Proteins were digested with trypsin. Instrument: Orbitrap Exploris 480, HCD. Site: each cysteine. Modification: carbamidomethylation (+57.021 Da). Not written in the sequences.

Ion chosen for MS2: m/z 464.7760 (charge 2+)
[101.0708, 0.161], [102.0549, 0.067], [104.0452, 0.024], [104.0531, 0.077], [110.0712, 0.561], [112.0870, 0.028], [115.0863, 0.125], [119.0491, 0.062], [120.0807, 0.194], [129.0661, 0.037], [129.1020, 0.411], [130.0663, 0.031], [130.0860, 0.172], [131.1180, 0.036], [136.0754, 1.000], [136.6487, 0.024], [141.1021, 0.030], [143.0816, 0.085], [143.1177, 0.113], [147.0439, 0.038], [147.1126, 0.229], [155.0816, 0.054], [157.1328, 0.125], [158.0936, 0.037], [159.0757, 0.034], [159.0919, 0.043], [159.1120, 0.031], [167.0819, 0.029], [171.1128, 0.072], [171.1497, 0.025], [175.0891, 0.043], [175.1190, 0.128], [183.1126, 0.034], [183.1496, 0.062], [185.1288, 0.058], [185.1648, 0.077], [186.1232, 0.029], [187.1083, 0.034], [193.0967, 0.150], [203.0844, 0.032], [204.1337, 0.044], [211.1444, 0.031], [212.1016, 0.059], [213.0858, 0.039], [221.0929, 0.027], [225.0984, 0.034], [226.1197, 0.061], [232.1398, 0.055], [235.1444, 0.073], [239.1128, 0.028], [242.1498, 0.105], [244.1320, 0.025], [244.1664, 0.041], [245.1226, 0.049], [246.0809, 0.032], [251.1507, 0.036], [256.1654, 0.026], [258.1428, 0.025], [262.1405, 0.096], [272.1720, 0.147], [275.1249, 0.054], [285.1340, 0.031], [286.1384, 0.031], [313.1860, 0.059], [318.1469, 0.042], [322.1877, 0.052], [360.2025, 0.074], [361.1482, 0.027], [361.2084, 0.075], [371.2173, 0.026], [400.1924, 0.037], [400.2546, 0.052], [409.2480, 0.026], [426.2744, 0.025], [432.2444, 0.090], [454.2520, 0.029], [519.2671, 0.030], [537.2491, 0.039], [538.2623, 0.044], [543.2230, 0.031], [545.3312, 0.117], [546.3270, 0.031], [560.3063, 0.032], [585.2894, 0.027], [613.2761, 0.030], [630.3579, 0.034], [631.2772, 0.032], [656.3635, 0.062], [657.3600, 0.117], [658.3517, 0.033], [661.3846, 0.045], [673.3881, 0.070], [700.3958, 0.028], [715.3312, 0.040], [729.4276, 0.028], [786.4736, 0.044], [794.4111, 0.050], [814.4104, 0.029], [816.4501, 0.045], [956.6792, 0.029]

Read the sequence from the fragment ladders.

A precursor at m/z 464.7760 with charge 2+ means a neutral mass of 927.537 Da.

Series: y; read from: C-terminus; start: water plus a proton (19.018):
y1 147.1126: +128.0948 = K
y2 262.1405: +115.0279 = D
y3 361.2084: +99.0679 = V
y4 432.2444: +71.0360 = A
y5 545.3312: +113.0868 = L/I
y6 673.3881: +128.0569 = Q
y7 786.4736: +113.0855 = L/I
Final y -> MH+: 142.07 = a gap consistent with A + A

b ladder from the N-terminus, baseline proton = 1.007:
b2 143.0816: +142.0743 = a gap consistent with A + A
b3 256.1654: +113.0838 = L/I

Result: [gap 142.0743]LQLAVDK, incomplete where a mass is shown. Each L may be isoleucine.

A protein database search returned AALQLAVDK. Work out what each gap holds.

142.0743 = AA (calculated 142.074)
Peptide mass: 927.539 Da (calculated).

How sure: near certain
Identified fragments: 101.0708 immonium Q, 115.0863 a_2, 129.1020 y_1-H2O, 130.0860 y_1-NH3, 143.0816 b_2, 147.1126 y_1, 244.1320 y_2-H2O, 256.1654 b_3, 262.1405 y_2, 361.2084 y_3, 432.2444 y_4, 545.3312 y_5, 656.3635 y_6-NH3, 673.3881 y_6, 786.4736 y_7